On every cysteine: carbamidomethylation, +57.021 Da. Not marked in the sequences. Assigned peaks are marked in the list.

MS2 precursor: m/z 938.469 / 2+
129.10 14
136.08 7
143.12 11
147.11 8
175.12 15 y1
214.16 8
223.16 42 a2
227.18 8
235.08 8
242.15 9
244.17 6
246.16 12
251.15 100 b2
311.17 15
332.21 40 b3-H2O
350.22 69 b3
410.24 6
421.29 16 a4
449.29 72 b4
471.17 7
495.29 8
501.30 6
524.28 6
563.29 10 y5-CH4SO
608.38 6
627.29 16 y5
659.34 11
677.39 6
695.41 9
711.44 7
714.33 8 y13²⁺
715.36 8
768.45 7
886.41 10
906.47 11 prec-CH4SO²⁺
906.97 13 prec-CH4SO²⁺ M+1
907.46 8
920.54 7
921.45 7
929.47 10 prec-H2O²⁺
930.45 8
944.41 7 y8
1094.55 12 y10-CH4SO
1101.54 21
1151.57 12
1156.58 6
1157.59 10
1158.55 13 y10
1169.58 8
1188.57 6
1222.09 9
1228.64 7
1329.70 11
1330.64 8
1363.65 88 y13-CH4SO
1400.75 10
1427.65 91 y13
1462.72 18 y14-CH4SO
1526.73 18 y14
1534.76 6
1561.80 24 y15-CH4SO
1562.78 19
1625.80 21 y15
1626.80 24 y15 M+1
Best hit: HLVVPGDTITTDTGFM(ox)R, 0.90
Theoretical neutral mass: 1874.9196 Da
Explained intensity: 67%
Cleavages seen: 7 of 16
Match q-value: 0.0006
Measured neutral mass: 1874.923 Da
Residues the ladder does not order: H1-L2, P5-D7, T8-I9, T10-D12, T13-M16

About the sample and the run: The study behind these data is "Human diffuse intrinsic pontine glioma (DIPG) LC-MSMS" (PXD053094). Derived from Homo sapiens. Conditions of this sample: material: anti-Flag immunoprecipitate from whole-cell lysate; extract: Flag affinity pull-down, SDS-PAGE gel bands. Enzymatic digestion was performed using trypsin. The spectra come from Q Exactive HF, and fragmentation was by HCD.